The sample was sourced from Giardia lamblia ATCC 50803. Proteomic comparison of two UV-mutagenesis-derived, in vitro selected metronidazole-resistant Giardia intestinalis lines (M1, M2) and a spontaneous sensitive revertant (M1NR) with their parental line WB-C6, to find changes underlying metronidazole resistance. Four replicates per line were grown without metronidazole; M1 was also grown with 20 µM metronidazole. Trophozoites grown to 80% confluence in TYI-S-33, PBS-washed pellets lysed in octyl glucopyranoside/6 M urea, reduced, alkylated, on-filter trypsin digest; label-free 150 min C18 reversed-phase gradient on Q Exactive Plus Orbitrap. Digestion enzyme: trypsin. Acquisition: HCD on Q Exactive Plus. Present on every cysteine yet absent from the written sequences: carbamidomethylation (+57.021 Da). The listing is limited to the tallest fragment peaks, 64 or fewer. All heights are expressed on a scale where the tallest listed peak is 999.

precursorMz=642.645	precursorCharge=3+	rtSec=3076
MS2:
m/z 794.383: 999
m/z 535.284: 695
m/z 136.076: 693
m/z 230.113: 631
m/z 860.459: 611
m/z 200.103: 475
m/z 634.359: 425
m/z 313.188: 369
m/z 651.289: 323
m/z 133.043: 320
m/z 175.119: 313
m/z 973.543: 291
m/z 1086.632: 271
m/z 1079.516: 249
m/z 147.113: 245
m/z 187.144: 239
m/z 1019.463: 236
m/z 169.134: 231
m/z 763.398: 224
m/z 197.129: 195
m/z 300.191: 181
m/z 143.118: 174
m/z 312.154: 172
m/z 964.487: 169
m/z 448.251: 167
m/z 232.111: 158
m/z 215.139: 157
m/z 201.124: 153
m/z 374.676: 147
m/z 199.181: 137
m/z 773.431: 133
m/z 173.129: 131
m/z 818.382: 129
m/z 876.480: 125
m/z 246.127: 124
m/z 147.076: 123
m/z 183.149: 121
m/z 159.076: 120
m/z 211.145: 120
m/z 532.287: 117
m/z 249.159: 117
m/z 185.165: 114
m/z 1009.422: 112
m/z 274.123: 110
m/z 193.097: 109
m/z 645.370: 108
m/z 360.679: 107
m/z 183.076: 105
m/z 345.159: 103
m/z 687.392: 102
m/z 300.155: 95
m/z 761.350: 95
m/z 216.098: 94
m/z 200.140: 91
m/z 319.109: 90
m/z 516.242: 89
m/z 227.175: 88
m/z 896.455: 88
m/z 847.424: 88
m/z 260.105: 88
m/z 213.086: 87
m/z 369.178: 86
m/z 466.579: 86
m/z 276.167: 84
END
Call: CKAGYAPVDGICVSTATR
Est. probability: 0.99
Modifications: only the fixed ones
Calculated monoisotopic mass: 1924.9135 Da
Backbone bonds with an ion: 11 of 17
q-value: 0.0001
Taxon: Giardia intestinalis
Measured neutral mass: 1924.913 Da
Residues the ladder does not order: C1-A6, T15-A16
Fragment matches:
133.043  a(1)
136.076  imm Y
175.119  y(1)
276.167  y(2)
312.154  int(PVD)
369.178  int(PVDG)
374.676  b(7)^2
448.251  y(4)
535.284  y(5)
634.359  y(6)
651.289  b(6)
794.383  y(7)
964.487  y(9)
1019.463  b(10)
1079.516  y(10)